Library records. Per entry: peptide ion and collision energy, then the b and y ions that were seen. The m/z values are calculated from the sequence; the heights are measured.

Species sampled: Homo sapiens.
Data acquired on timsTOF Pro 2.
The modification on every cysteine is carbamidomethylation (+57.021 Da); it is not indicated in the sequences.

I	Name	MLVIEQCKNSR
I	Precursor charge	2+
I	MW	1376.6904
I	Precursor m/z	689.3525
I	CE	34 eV
#m/z	intensity	Annotation
262.151	1000	y2+
344.200	192	b3+
586.327	461	b5+
664.320	731	y5+
792.378	635	y6+
921.421	481	y7+
1034.505	212	y8+
1133.573	404	y9+
END

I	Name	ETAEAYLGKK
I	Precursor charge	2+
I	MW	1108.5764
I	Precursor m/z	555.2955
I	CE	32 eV
#m/z	intensity	Annotation
332.229	443	y3+
445.313	506	y4+
608.377	557	y5+
679.414	570	y6+
808.456	607	y7+
879.493	1000	y8+
980.541	734	y9+
END

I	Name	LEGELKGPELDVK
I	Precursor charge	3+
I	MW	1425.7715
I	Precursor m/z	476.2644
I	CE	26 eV
#m/z	intensity	Annotation
243.134	697	b2+
246.181	1000	y2+
300.155	553	b3+
361.208	460	y3+
443.256	276	y8++
474.292	290	y4+
564.319	645	y10++
592.830	697	y11++
603.335	342	y5+
657.351	671	y12++
757.409	658	y7+
885.504	645	y8+
998.588	592	y9+
1184.652	474	y11+
END

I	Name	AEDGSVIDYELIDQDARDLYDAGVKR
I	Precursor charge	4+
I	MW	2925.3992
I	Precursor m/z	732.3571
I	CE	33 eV
#m/z	intensity	Annotation
201.087	427	b2+
265.674	427	y5++
316.114	281	b3+
373.135	54	b4+
402.282	59	y3+
459.304	443	y4+
460.167	443	b5+
461.261	249	y8++
530.341	600	y5+
559.236	567	b6+
596.825	124	y10++
632.344	492	y11++
645.368	427	y6+
672.320	135	b7+
689.857	308	y12++
753.887	357	y13++
787.347	238	b8+
808.431	157	y7+
811.400	708	y14++
867.942	1000	y15++
924.484	276	y16++
989.005	654	y17++
1036.542	54	y9+
1070.537	579	y18++
1079.453	54	b10+
1128.051	541	y19++
1184.593	276	y20++
1192.537	232	b11+
1234.127	65	y21++
1277.643	59	y22++
END

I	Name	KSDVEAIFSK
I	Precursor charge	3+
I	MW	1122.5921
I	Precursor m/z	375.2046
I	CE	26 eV
#m/z	intensity	Annotation
216.134	456	b2+
331.161	204	b3+
381.213	1000	y3+
397.226	485	y7++
494.297	553	y4+
630.309	398	b6+
908.472	214	y8+
END

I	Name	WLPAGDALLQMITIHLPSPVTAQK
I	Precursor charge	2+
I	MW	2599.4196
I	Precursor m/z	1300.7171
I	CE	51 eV
#m/z	intensity	Annotation
447.256	900	y4+
643.377	1000	y6+
730.409	183	y7+
827.462	400	y8+
940.546	917	y9+
1077.605	883	y10+
1309.697	350	b12+
1404.821	167	y13+
1523.829	683	b14+
1663.920	750	y15+
END